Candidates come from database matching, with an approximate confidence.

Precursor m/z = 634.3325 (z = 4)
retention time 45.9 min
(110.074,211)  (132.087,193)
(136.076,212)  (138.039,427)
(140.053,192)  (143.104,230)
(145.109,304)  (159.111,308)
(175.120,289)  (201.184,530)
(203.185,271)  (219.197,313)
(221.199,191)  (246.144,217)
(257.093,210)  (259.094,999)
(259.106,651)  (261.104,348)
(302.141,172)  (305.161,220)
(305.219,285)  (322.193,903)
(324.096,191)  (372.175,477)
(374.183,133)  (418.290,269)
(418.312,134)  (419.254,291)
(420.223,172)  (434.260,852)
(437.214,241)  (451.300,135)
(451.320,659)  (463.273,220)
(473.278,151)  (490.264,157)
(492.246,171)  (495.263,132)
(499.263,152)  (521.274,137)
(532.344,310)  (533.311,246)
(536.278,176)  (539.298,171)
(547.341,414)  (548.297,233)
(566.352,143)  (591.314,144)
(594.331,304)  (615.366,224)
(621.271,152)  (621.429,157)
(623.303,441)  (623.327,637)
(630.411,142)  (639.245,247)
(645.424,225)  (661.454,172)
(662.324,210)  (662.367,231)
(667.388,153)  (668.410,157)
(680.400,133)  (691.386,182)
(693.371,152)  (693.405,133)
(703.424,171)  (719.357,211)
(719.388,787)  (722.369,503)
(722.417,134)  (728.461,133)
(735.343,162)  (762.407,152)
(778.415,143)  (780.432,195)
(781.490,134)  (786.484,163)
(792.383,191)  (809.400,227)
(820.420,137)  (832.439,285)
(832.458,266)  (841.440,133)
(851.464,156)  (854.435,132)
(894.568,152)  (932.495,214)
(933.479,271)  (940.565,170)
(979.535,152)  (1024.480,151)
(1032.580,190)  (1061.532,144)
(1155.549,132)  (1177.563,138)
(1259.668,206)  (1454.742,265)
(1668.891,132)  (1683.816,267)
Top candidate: [+304.2054]-ELGDFLLVGIHTDQTVSETR
How sure: 0.90
Could also be: none close
Modified residues: an iTRAQ 8-plex tag on the N-terminus
Formula: C104[13C]7H180N29[15N]O37
Calculated mass: 2533.3331 Da
Mass error: -12.7 ppm
Matched intensity: 14%
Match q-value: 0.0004
Observed mass: 2533.301 Da
Fragment matches: 175.120 (y1), 492.246 (y4), 591.314 (y5), 820.420 (y7), 778.415 (y14++), 1668.891 (y15), 434.260 (b1), 547.341 (b2), 719.388 (b4), 979.535 (b6), 1155.549 (y10-H2O), 110.074 (H immonium)

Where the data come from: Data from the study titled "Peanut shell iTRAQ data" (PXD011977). The biological source of the sample is Arachis hypogaea. Sample conditions: run type: fraction series; material: shell; extract: high-pH reversed-phase peptide fraction; itraq channels: mixed treatment conditions. Enzyme used for proteolysis: trypsin. Source instrument: TripleTOF 5600.